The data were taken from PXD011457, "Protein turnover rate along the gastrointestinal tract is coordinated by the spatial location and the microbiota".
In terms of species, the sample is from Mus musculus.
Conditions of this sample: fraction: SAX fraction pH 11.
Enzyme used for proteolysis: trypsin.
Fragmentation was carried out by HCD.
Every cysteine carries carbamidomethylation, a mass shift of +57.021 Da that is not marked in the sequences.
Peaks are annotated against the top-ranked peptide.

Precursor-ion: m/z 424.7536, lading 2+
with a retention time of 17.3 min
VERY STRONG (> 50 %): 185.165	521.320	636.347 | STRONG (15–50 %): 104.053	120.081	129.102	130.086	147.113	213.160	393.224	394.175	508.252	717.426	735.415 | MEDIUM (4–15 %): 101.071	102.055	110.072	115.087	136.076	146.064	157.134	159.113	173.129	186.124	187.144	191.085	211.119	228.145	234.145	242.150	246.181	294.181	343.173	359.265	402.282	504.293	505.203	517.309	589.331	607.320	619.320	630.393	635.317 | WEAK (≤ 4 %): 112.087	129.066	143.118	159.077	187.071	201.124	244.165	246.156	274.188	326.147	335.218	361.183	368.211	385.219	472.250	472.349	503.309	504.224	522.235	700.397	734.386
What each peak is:
147.113 y1 +K
294.181 y2 +F
521.320 y4 +AR
636.347 y5 +D
735.415 y6 +V
368.211 y6^2
213.160 b2 +IV
129.102 y1-H2O
130.086 y1-NH3
503.309 y4-H2O
504.293 y4-NH3
619.320 y5-NH3
185.165 a2
159.077 int. DA-CO
187.071 int. DA
228.145 int. AR
343.173 int. DAR
112.087 Imm-R-NH3
120.081 Imm-F
First choice: IVDARFK, confident
Modified residues: none | Chemical formula: C39H65N11O10 | Theoretical neutral mass: 847.4916 Da | Share of listed intensity explained: 58% | Bonds covered: 5 of 6 | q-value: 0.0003 | Species: Mus musculus | Observed mass: 847.493 Da | Order not fixed by the main ion series: A4-R5
Likely co-fragmented peptide: IVIQCSK [z=2] - y2 234.145, y3 394.175, y4 522.235, y5 635.317, y6 734.386